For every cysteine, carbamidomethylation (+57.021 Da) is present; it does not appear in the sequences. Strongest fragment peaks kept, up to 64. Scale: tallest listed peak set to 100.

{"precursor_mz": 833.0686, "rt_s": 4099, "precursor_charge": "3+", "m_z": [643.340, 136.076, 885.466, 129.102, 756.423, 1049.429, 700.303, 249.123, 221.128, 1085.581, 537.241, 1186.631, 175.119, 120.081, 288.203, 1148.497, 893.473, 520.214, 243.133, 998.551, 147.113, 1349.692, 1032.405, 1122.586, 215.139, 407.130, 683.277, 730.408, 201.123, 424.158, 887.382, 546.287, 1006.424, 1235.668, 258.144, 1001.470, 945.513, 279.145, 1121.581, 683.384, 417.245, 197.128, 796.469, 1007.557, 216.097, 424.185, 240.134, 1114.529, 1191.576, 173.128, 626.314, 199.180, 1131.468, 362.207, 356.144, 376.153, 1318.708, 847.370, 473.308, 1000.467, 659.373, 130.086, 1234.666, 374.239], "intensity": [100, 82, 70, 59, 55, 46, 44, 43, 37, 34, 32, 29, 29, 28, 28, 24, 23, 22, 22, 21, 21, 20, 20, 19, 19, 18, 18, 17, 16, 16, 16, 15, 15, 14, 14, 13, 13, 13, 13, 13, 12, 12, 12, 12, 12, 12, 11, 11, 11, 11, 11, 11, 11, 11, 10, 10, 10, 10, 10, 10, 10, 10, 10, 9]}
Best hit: [Carbamyl]-HGGELYFSDVYTSLELPEEIR [99%]
Modified residues: carbamylation on the N-terminus
Molecular formula: C112H165N27O38
Calculated mass: 2496.1809 Da
Precursor mass error: +1.2 ppm
Share of listed intensity explained: 56%
Order not fixed by the main ion series: H1-E4, S8-D9
Assignments: y5 at 643.34, immonium Y at 136.08, y7 at 885.47, y6 at 756.42, b9 at 1049.43, b6 at 700.30, y9 at 1085.58, b5 at 537.24, y10 at 1186.63, y1 at 175.12, immonium F at 120.08, y2 at 288.20, b10 at 1148.50, int(EL) at 243.13, y8 at 998.55, y11 at 1349.69, int(EL-CO) at 215.14, int(SL) at 201.12, b4 at 424.16, y4 at 546.29, y3 at 417.25, b7^2 at 424.19, int(SL-CO) at 173.13, y5-NH3 at 626.31, int(PEE) at 356.14, b7 at 847.37

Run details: The sample analysed here came from Homo sapiens. Sample details: clinical group: histologically normal; time: fetal; material: testis; extract: basic reversed-phase peptide fractionation; method: basic reversed-phase fractionation, LTQ Orbitrap Elite; fraction: 07. Proteins were proteolysed with trypsin. Fragmentation: HCD.